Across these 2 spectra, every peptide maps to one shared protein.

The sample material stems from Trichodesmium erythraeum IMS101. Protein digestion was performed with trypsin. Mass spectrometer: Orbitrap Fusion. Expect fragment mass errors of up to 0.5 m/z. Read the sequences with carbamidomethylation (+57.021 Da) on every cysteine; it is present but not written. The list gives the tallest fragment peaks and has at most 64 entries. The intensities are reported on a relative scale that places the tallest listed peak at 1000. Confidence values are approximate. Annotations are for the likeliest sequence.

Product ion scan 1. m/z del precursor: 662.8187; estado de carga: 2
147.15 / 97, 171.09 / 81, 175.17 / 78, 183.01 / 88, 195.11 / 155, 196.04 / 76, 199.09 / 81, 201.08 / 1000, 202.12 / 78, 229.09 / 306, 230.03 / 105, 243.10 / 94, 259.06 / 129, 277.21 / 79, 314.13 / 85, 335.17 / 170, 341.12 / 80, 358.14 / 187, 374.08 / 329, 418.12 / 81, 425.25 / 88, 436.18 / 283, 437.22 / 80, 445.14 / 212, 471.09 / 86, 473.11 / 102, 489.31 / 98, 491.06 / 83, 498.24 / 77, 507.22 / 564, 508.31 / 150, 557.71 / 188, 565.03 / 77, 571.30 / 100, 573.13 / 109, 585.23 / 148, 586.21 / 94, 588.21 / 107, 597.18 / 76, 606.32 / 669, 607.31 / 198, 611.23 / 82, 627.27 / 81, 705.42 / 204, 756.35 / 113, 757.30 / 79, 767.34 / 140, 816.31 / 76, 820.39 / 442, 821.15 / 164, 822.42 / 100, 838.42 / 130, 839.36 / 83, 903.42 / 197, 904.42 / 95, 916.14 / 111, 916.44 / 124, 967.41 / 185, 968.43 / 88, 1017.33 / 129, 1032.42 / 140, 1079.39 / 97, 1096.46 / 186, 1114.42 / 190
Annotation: 147.15 is y(1) +K; 335.17 is y(3) +ST; 436.18 is y(4) +T; 507.22 is y(5) +A; 606.32 is y(6) +V; 705.42 is y(7) +V; 820.39 is y(8) +D; 967.41 is y(9) +M(+15.99); 1096.46 is y(10) +E; 229.09 is b(2) +DL; 358.14 is b(3) +E; 201.08 is a(2); 437.22 is y(4) isotope; 508.31 is y(5) isotope; 607.31 is y(6) isotope; 968.43 is y(9) isotope
Shortlist:
- DLEM(+15.99)DVVATSTK, probability 99%

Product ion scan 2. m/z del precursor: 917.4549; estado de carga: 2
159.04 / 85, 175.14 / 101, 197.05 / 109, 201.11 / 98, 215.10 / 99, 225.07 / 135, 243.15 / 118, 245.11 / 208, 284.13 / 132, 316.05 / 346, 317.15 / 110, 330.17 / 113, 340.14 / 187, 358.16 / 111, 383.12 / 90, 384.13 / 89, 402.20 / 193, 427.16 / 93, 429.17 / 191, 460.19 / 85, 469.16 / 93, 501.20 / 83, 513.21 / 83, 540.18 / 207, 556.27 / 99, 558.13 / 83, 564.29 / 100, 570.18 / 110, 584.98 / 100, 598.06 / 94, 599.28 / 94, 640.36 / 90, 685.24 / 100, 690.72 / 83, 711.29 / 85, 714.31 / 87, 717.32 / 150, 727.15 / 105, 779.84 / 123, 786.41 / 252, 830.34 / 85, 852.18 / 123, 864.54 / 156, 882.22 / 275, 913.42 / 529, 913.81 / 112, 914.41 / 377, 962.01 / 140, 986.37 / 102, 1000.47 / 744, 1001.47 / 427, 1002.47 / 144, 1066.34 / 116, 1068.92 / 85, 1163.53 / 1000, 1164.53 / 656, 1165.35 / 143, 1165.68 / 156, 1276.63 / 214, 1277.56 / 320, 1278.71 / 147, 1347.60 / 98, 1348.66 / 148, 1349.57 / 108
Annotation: 175.14 is y(1) +R; 402.20 is y(3) +QV; 717.32 is y(5) +WE; 913.42 is y(7) +PV; 1000.47 is y(8) +S; 1163.53 is y(9) +Y; 1276.63 is y(10) +L; 1347.60 is y(11) +A; 243.15 is b(2) +EL; 358.16 is b(3) +D; 558.13 is b(5) +EA; 513.21 is y(4)-H2O; 225.07 is b(2)-H2O; 340.14 is b(3)-H2O; 469.16 is b(4)-H2O; 540.18 is b(5)-H2O; 215.10 is a(2); 330.17 is a(3); 159.04 is imm. W; 1001.47 is y(8) isotope; 1164.53 is y(9) isotope
Shortlist:
- ELDEALYSPVWEQVR, probability 99%

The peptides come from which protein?
Nitrogenase iron-molybdenum cofactor biosynthesis protein NifE (nifEN, Q9KJL7).

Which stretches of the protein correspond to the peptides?
DLEMDVVATSTK (345-356), ELDEALYSPVWEQVR (437-451).

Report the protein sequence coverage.
A total of 27 of 936 residues (3%).